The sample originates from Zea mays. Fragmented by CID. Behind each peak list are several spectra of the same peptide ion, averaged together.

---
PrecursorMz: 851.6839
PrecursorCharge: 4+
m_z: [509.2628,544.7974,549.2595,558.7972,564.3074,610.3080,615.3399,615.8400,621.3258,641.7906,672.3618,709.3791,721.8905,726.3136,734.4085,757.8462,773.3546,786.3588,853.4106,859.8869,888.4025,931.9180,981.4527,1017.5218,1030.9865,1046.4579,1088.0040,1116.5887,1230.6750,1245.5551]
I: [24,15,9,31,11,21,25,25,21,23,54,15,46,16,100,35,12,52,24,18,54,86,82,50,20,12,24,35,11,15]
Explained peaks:
| m/z | ion |
|---|---|
| 549.2595 | y5 |
| 773.3546 | y7 |
| 1046.4579 | y9 |
| 1245.5551 | y12 |
| 757.8462 | y15^2+ |
| 786.3588 | y16^2+ |
| 859.8869 | y17^2+ |
| 888.4025 | y18^2+ |
| 931.9180 | y19^2+ |
| 981.4527 | y20^2+ |
| 1030.9865 | y21^2+ |
| 1088.0040 | y22^2+ |
| 564.3074 | b5 |
| 621.3258 | b6 |
| 734.4085 | b7 |
| 1017.5218 | b10 |
| 509.2628 | b10^2+ |
| 1116.5887 | b11 |
| 558.7972 | b11^2+ |
| 615.3399 | b12^2+ |
| 672.3618 | b13^2+ |
| 721.8905 | b14^2+ |
| 610.3080 | int(PEGVLN) |
| 615.8400 | b12^2+ iso1 |
Peptide call: LLHEAGLPEGVLNVVSGFGPTAGAALC[Carbamidomethyl]SHMGVDK
Match confidence: very high, 99%
Lower-ranked matches: none close
Mods: carbamidomethylation on C27 | Explained intensity: 89% | Order not fixed by the main ion series: L1-A5, P8-G10, P20-A22, G23-A25, L26-C27, S28-H29, M30-K34